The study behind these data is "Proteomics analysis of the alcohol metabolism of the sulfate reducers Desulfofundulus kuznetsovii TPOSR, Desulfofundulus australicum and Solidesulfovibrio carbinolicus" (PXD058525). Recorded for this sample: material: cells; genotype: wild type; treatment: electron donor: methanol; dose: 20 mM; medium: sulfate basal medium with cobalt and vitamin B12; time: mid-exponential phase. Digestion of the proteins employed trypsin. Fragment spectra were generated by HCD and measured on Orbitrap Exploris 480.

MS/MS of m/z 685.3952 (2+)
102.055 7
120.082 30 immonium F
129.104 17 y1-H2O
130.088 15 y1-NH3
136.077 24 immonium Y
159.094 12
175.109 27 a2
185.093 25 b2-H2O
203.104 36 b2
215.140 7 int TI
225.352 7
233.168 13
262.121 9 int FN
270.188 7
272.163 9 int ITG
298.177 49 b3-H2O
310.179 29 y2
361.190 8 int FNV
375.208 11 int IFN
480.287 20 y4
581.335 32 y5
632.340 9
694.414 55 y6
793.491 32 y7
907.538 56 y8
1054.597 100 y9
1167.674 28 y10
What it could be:
* TTIFNVITGIYK: 99%
PTMs: none
Mass error: +7.7 ppm
Explained intensity: 92%
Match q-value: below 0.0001
Source protein: ABC transporter ATP-binding protein (C3Y92_19650, A0A4V0YRC6)
Position in protein: 43-54
Measured neutral mass: 1368.776 Da